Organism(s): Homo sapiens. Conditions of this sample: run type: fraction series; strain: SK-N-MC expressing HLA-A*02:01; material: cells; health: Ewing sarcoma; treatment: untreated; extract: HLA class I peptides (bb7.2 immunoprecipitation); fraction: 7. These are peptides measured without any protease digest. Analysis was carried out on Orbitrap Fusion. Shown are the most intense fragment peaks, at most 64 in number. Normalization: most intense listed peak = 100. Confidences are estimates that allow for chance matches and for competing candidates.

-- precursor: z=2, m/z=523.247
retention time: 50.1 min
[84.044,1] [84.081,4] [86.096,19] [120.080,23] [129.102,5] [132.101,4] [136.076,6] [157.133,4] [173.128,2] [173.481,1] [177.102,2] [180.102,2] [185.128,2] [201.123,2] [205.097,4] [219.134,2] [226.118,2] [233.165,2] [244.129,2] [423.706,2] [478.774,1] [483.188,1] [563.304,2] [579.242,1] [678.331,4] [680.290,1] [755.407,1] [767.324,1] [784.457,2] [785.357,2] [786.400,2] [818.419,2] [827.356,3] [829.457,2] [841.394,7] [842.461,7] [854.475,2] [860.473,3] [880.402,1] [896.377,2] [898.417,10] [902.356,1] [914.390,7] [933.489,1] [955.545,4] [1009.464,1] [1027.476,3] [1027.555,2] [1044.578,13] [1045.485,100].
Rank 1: FGYDKDTSL
Confidence: near certain, 99%
Not ruled out: none found
Chemical formula: C47H68N10O17
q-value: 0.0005
From protein: Death-associated protein kinase 1 (DAPK1, P53355)
Location: 902-910
Protein's organism: Homo sapiens
Neutral mass: 1044.479 Da
Explained peaks: 84.081 is Imm-K-NH3, 86.096 is Imm-L/I, 120.080 is Imm-F, 132.101 is y1, 136.076 is Imm-Y, 177.102 is a2, 201.123 is y2-H2O, 205.097 is b2, 219.134 is y2, 483.188 is b4, 563.304 is y5, 678.331 is y6, 827.356 is b7, 841.394 is y7, 880.402 is y8-H2O, 896.377 is b8-H2O, 898.417 is y8, 914.390 is b8, 1045.485 is precursor